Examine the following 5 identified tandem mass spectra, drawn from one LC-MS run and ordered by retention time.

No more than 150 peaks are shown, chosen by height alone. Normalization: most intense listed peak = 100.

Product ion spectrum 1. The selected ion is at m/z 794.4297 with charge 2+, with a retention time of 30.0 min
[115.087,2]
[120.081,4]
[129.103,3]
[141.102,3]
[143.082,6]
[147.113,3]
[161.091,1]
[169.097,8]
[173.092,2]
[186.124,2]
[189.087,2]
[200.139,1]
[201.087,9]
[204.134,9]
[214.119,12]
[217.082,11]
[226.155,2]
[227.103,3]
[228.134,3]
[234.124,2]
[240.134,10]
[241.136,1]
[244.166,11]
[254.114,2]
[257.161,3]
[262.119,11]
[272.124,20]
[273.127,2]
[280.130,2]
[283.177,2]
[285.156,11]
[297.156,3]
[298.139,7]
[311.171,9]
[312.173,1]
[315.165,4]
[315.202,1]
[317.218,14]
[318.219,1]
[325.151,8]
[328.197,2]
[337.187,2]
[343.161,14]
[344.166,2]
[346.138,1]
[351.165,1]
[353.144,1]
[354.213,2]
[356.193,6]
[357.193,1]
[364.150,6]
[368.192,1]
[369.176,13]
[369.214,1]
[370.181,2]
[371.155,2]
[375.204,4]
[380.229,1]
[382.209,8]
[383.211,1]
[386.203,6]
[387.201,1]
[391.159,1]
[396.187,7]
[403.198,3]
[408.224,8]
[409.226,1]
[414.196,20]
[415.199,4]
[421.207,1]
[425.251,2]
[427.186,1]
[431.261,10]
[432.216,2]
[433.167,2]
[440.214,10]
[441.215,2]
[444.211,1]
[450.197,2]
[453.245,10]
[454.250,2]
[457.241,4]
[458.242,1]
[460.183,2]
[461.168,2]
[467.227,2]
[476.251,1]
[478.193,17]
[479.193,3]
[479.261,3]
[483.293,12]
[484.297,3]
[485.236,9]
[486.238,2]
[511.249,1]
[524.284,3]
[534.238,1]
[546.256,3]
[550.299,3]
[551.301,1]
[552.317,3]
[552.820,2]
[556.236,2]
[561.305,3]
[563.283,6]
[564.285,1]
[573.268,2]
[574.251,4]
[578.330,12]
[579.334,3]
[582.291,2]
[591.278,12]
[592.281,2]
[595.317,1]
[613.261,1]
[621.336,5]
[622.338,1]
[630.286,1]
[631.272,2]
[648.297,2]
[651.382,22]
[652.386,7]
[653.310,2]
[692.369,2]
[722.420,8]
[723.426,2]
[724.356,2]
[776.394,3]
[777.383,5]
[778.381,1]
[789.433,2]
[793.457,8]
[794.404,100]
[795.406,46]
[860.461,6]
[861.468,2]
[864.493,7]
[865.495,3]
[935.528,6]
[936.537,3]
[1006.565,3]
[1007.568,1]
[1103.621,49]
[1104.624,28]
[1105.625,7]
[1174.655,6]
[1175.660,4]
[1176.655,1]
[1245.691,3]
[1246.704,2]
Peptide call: AEAAAAPAAAAAPAPAAPK
Match probability: 0.99
Organism: Paracoccus denitrificans
Precursor neutral mass: 1586.845 Da
Peaks accounted for: 115.087 -> AA-CO internal; 129.103 -> y1-H2O; 141.102 -> AP-CO internal; 143.082 -> AA internal; 147.113 -> y1; 169.097 -> AP internal; 173.092 -> a2; 201.087 -> b2; 214.119 -> AAA internal; 226.155 -> y2-H2O; 240.134 -> AAP internal; 241.136 -> AAP internal isotope; 244.166 -> y2; 254.114 -> b3-H2O; 272.124 -> b3; 273.127 -> b3 isotope; 285.156 -> AAAA internal; 311.171 -> AAAP internal; 312.173 -> AAAP internal isotope; 315.165 -> a4; 315.202 -> y3; 325.151 -> b4-H2O; 337.187 -> APAP internal; 343.161 -> b4; 344.166 -> b4 isotope; 369.214 -> y4-NH3; 382.209 -> PAAAA internal; 383.211 -> PAAAA internal isotope; 386.203 -> a5; 396.187 -> b5-H2O; 408.224 -> PAPAA internal; 409.226 -> PAPAA internal isotope; 414.196 -> b5; 415.199 -> b5 isotope; 453.245 -> PAAAAA internal; 454.250 -> PAAAAA internal isotope; 457.241 -> a6; 458.242 -> a6 isotope; 467.227 -> b6-H2O; 483.293 -> y5; 484.297 -> y5 isotope; 485.236 -> b6; 486.238 -> b6 isotope; 552.317 -> y13++; 552.820 -> y13++ isotope; 582.291 -> b7; 651.382 -> y7; 652.386 -> y7 isotope; 722.420 -> y8; 723.426 -> y8 isotope; 724.356 -> b9; 777.383 -> b10-H2O; 778.381 -> b10-H2O isotope; 864.493 -> y10; 865.495 -> y10 isotope; 935.528 -> y11; 936.537 -> y11 isotope; 1006.565 -> y12; 1007.568 -> y12 isotope; 1103.621 -> y13; 1104.624 -> y13 isotope; 1105.625 -> y13 2nd isotope; 1174.655 -> y14; 1175.660 -> y14 isotope; 1176.655 -> y14 2nd isotope; 1245.691 -> y15; 1246.704 -> y15 isotope

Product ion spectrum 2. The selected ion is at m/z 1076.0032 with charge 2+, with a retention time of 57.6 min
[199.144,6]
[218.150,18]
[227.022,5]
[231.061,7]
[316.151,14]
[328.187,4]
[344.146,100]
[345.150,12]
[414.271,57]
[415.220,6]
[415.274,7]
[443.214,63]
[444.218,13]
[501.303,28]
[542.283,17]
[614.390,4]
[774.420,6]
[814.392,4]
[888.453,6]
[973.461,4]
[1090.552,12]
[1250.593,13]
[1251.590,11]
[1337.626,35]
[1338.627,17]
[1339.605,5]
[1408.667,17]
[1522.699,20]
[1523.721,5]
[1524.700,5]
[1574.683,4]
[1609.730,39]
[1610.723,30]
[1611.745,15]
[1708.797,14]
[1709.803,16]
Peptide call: DDIVVSNASC(cam)TTNC(cam)LSPVAK
Match probability: 0.99
Organism: Paracoccus denitrificans
Precursor neutral mass: 2149.992 Da
Peaks accounted for: 199.144 -> VV internal; 218.150 -> y2; 231.061 -> b2; 316.151 -> a3; 328.187 -> DIV internal; 344.146 -> b3; 345.150 -> b3 isotope; 414.271 -> y4; 415.220 -> a4; 415.274 -> y4 isotope; 443.214 -> b4; 444.218 -> b4 isotope; 501.303 -> y5; 542.283 -> b5; 614.390 -> y6; 774.420 -> y7; 814.392 -> b8; 888.453 -> y8; 1090.552 -> y10; 1250.593 -> y11; 1251.590 -> y11 isotope; 1337.626 -> y12; 1338.627 -> y12 isotope; 1408.667 -> y13; 1522.699 -> y14; 1609.730 -> y15; 1610.723 -> y15 isotope; 1708.797 -> y16; 1709.803 -> y16 isotope

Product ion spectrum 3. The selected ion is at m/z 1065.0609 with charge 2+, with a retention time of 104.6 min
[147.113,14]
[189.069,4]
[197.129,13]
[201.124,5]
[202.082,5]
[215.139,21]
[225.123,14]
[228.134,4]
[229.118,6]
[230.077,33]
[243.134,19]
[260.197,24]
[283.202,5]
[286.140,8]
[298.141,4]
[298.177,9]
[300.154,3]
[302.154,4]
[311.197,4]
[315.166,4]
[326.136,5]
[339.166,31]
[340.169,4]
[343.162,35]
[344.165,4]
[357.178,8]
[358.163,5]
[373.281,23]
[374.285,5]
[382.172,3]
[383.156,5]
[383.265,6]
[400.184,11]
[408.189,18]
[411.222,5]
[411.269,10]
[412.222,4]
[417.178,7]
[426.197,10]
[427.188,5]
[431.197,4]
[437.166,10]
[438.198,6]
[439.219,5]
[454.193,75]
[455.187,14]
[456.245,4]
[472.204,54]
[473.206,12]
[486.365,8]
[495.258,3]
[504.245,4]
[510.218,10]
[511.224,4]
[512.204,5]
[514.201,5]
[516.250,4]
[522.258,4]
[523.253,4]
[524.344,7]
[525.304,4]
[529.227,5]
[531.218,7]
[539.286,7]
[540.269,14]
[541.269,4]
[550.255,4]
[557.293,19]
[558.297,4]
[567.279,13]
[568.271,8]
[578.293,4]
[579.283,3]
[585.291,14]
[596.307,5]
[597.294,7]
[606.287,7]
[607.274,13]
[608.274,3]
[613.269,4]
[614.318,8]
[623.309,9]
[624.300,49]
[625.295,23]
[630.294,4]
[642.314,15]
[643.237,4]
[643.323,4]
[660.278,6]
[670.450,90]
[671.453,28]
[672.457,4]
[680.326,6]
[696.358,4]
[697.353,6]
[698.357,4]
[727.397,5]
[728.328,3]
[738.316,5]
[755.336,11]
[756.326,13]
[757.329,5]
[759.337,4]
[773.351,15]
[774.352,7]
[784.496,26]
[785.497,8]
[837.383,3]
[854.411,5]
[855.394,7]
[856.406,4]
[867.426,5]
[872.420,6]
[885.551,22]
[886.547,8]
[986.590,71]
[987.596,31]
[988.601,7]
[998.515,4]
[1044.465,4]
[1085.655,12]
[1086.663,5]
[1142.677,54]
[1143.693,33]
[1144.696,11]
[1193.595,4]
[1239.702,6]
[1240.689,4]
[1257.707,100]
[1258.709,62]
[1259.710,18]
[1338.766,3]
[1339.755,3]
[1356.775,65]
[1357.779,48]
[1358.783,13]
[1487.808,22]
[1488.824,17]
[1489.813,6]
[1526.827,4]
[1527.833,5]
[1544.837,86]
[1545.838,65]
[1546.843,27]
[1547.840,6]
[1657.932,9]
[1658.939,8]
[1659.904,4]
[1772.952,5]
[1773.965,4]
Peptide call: ELNDLGMVDGVTTNPSLILK
Match probability: 0.99
Organism: Paracoccus denitrificans
Precursor neutral mass: 2128.107 Da
Peaks accounted for: 147.113 -> y1; 189.069 -> GM internal; 201.124 -> VT internal; 202.082 -> ND-CO internal; 215.139 -> a2; 225.123 -> b2-H2O; 228.134 -> LN internal; 229.118 -> DL internal; 230.077 -> ND internal; 243.134 -> b2; 260.197 -> y2; 286.140 -> DLG internal; 298.177 -> PSL internal; 302.154 -> LGM internal; 339.166 -> b3-H2O; 340.169 -> b3-H2O isotope; 343.162 -> LND internal; 344.165 -> LND internal isotope; 357.178 -> b3; 373.281 -> y3; 374.285 -> y3 isotope; 400.184 -> NDLG internal; 412.222 -> NPSL internal; 417.178 -> DLGM internal; 454.193 -> b4-H2O; 456.245 -> LNDL internal; 472.204 -> b4; 473.206 -> b4 isotope; 486.365 -> y4; 524.344 -> PSLIL internal; 557.293 -> a5; 558.297 -> a5 isotope; 567.279 -> b5-H2O; 585.291 -> b5; 614.318 -> a6; 624.300 -> b6-H2O; 642.314 -> b6; 643.323 -> b6 isotope; 670.450 -> y6; 671.453 -> y6 isotope; 672.457 -> y6 2nd isotope; 755.336 -> b7-H2O; 756.326 -> b7-NH3; 757.329 -> b7-NH3 isotope; 773.351 -> b7; 774.352 -> b7 isotope; 784.496 -> y7; 785.497 -> y7 isotope; 854.411 -> b8-H2O; 855.394 -> b8-NH3; 872.420 -> b8; 986.590 -> y9; 987.596 -> y9 isotope; 988.601 -> y9 2nd isotope; 1044.465 -> b10; 1085.655 -> y10; 1086.663 -> y10 isotope; 1142.677 -> y11; 1239.702 -> y12-H2O; 1240.689 -> y12-NH3; 1257.707 -> y12; 1258.709 -> y12 isotope; 1259.710 -> y12 2nd isotope; 1338.766 -> y13-H2O; 1339.755 -> y13-NH3; 1356.775 -> y13; 1357.779 -> y13 isotope; 1358.783 -> y13 2nd isotope; 1487.808 -> y14; 1488.824 -> y14 isotope; 1526.827 -> y15-H2O; 1527.833 -> y15-H2O isotope; 1544.837 -> y15; 1545.838 -> y15 isotope; 1546.843 -> y15 2nd isotope; 1547.840 -> y15 3rd isotope; 1657.932 -> y16; 1658.939 -> y16 isotope; 1772.952 -> y17; 1773.965 -> y17 isotope

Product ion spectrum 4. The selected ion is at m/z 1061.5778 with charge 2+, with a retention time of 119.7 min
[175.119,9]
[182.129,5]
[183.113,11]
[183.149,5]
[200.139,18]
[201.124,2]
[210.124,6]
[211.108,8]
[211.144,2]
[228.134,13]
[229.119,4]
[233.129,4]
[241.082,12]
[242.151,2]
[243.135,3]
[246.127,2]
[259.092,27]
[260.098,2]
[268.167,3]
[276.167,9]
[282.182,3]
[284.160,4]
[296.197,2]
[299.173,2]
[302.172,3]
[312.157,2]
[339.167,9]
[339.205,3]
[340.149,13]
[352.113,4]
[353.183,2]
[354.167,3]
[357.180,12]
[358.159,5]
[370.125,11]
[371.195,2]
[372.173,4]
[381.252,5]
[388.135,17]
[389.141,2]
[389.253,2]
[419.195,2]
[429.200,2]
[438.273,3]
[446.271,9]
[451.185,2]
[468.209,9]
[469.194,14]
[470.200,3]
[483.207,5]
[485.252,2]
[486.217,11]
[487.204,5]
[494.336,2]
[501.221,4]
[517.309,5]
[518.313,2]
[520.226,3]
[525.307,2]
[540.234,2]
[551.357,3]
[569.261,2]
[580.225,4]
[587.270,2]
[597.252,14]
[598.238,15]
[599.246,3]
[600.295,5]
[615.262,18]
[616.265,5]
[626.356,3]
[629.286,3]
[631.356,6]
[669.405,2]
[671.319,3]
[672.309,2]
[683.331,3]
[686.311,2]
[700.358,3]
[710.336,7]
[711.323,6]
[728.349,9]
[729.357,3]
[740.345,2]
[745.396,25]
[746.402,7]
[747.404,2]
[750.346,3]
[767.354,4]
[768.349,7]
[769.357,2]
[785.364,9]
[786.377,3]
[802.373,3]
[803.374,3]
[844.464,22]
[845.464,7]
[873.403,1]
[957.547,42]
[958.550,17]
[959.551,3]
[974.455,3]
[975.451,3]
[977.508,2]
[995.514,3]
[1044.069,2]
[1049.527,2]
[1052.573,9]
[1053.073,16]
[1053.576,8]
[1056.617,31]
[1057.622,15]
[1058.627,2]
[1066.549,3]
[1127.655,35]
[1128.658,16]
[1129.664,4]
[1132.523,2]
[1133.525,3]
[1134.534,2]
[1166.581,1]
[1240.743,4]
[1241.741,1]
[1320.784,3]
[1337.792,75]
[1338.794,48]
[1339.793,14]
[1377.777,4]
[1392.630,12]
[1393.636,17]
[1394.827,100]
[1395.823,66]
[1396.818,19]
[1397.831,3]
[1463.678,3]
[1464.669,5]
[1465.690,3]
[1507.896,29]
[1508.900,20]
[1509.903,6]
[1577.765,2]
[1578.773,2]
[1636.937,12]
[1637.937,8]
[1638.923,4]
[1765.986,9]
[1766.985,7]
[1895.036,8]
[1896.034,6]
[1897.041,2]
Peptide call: QVEEELGPIAVLVNNAGITR
Match probability: 0.99
Organism: Paracoccus denitrificans
Precursor neutral mass: 2121.141 Da
Peaks accounted for: 175.119 -> y1; 183.149 -> PI-CO internal; 200.139 -> a2; 201.124 -> VE-CO internal; 210.124 -> b2-H2O; 211.108 -> b2-NH3; 211.144 -> PI internal; 228.134 -> b2; 229.119 -> VE internal; 241.082 -> EE-H2O internal; 242.151 -> AGI internal; 243.135 -> EL internal; 259.092 -> EE internal; 260.098 -> EE internal isotope; 268.167 -> LGP internal; 276.167 -> y2; 282.182 -> PIA internal; 339.167 -> b3-H2O; 339.205 -> GPIA internal; 340.149 -> b3-NH3; 357.180 -> b3; 358.159 -> VEE internal; 370.125 -> EEE-H2O internal; 381.252 -> LGPI internal; 388.135 -> EEE internal; 389.141 -> EEE internal isotope; 389.253 -> y3; 429.200 -> EELG internal; 446.271 -> y4; 468.209 -> b4-H2O; 469.194 -> b4-NH3; 470.200 -> b4-NH3 isotope; 486.217 -> b4; 487.204 -> VEEE internal; 494.336 -> PIAVL internal; 501.221 -> EEEL internal; 517.309 -> y5; 518.313 -> y5 isotope; 587.270 -> a5; 597.252 -> b5-H2O; 598.238 -> b5-NH3; 599.246 -> b5-NH3 isotope; 615.262 -> b5; 616.265 -> b5 isotope; 631.356 -> y6; 669.405 -> y13++; 710.336 -> b6-H2O; 711.323 -> b6-NH3; 728.349 -> b6; 729.357 -> b6 isotope; 745.396 -> y7; 746.402 -> y7 isotope; 747.404 -> y7 2nd isotope; 767.354 -> b7-H2O; 768.349 -> b7-NH3; 769.357 -> b7-NH3 isotope; 785.364 -> b7; 844.464 -> y8; 845.464 -> y8 isotope; 957.547 -> y9; 958.550 -> y9 isotope; 959.551 -> y9 2nd isotope; 977.508 -> b9-H2O; 995.514 -> b9; 1049.527 -> b10-NH3; 1052.573 -> prec-H2O++; 1053.073 -> prec-NH3++; 1053.576 -> prec-NH3++ isotope; 1056.617 -> y10; 1057.622 -> y10 isotope; 1058.627 -> y10 2nd isotope; 1066.549 -> b10; 1127.655 -> y11; 1128.658 -> y11 isotope; 1129.664 -> y11 2nd isotope; 1240.743 -> y12; 1241.741 -> y12 isotope; 1337.792 -> y13; 1338.794 -> y13 isotope; 1339.793 -> y13 2nd isotope; 1377.777 -> b13; 1394.827 -> y14; 1395.823 -> y14 isotope; 1396.818 -> y14 2nd isotope; 1397.831 -> y14 3rd isotope; 1507.896 -> y15; 1508.900 -> y15 isotope; 1509.903 -> y15 2nd isotope; 1636.937 -> y16; 1637.937 -> y16 isotope; 1765.986 -> y17; 1766.985 -> y17 isotope; 1895.036 -> y18; 1896.034 -> y18 isotope; 1897.041 -> y18 2nd isotope

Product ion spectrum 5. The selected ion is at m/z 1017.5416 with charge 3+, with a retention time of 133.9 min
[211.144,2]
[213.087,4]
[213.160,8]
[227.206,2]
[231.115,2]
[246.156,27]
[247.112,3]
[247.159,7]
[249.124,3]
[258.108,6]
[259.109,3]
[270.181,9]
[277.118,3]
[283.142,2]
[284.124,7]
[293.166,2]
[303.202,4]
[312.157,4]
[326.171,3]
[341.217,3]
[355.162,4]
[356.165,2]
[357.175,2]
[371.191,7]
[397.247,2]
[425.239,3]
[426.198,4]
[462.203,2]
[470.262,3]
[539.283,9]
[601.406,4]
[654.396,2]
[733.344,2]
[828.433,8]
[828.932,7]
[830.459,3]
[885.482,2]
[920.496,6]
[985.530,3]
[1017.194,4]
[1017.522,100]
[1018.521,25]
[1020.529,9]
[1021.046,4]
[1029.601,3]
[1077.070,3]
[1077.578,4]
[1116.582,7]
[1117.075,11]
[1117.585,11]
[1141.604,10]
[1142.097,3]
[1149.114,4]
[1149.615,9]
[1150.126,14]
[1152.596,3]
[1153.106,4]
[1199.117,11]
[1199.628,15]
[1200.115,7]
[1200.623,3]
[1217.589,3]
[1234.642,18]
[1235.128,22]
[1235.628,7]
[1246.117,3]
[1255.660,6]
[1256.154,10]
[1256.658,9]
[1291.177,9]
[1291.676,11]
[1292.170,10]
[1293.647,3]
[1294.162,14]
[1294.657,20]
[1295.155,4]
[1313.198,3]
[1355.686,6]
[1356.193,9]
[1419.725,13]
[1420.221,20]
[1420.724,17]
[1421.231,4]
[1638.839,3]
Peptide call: LVGAELADELAEALPEREDLAEDVTLLR
Match probability: 0.90
Organism: Paracoccus denitrificans
Precursor neutral mass: 3049.603 Da
Peaks accounted for: 213.160 -> b2; 258.108 -> GAE internal; 270.181 -> b3; 341.217 -> b4; 357.175 -> VGAE internal; 371.191 -> GAEL internal; 470.262 -> b5; 601.406 -> y5; 654.396 -> b7; 828.433 -> y14++; 828.932 -> y14++ isotope; 920.496 -> y16++; 1020.529 -> y18++; 1029.601 -> y9; 1077.070 -> y19++; 1077.578 -> y19++ isotope; 1141.604 -> y20++; 1142.097 -> y20++ isotope; 1199.117 -> y21++; 1199.628 -> y21++ isotope; 1234.642 -> y22++; 1255.660 -> y11-H2O; 1256.658 -> y11-H2O isotope; 1291.177 -> y23++; 1291.676 -> y23++ isotope; 1292.170 -> y23++ 2nd isotope; 1355.686 -> y24++; 1356.193 -> y24++ isotope; 1419.725 -> y26++; 1420.221 -> y26++ isotope; 1420.724 -> y26++ 2nd isotope; 1421.231 -> y26++ 3rd isotope; 1638.839 -> y14-NH3

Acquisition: The sample was prepared from Paracoccus denitrificans PD1222. Mid-exponential cells in minimal medium with succinate or glycolate; SDS lysis with heat and sonication, TCEP reduction, iodoacetamide alkylation, SP3 cleanup, trypsin digestion, C18 desalting; LC-MS/MS on Q Exactive. Experimental condition: strain: PD1222; material: cells; time: mid-exponential phase; extract: SDS lysate, tryptic peptides (SP3). Proteolysis: trypsin. Instrument | Q Exactive.